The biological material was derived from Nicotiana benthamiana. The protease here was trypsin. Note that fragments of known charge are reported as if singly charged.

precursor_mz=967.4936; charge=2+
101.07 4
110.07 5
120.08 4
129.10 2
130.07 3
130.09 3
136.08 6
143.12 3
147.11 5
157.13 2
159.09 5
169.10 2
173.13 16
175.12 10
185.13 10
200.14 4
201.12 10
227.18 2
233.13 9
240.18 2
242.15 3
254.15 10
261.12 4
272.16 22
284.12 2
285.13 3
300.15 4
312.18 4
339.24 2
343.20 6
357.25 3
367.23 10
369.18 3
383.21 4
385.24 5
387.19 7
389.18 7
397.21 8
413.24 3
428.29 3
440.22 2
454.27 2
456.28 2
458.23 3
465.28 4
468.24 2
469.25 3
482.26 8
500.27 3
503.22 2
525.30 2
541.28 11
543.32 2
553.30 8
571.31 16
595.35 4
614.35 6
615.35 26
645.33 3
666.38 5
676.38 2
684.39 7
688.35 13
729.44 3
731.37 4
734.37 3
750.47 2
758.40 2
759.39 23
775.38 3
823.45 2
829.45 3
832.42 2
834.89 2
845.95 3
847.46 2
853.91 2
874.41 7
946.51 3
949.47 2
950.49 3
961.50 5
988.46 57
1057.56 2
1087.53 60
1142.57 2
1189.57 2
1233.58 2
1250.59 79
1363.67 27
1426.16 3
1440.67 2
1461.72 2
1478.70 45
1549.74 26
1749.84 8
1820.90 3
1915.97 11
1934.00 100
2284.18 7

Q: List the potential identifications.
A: {"LASLADLYVNDAFGTAHR": "99%"}

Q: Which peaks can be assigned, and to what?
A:
m/z 1250.59: y11
m/z 1087.53: y10
m/z 988.46: y9
m/z 1478.70: y13
m/z 1363.67: y12
m/z 1549.74: y14
m/z 759.39: y7
m/z 272.16: b3
m/z 173.13: internal SL-CO
m/z 571.31: b6
m/z 688.35: y6
m/z 541.28: y5
m/z 367.23: b4-H2O
m/z 254.15: b3-H2O
m/z 201.12: internal SL
m/z 175.12: y1
m/z 185.13: b2
m/z 1749.84: y16
m/z 553.30: b6-H2O
m/z 874.41: y8
m/z 684.39: b7
m/z 387.19: internal SLAD
m/z 343.20: internal ASLA
m/z 136.08: imm Y
m/z 666.38: b7-H2O
m/z 385.24: b4
m/z 110.07: imm H
m/z 300.15: internal LAD
m/z 120.08: imm F
m/z 383.21: y3
m/z 312.18: y2
m/z 357.25: a4
m/z 775.38: y14(2+)
m/z 428.29: a5
m/z 829.45: b8-H2O
m/z 1820.90: y17
m/z 413.24: internal LADL
m/z 157.13: a2
m/z 456.28: b5
m/z 543.32: a6

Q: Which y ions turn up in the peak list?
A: y1, y2, y3, y5, y6, y7, y8, y9, y10, y11, y12, y13, y14, y16 and y17.

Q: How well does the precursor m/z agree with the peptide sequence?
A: Calculation gives m/z 967.4920, hence an error of +1.7 ppm.

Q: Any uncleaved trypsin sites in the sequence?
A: Count: 0.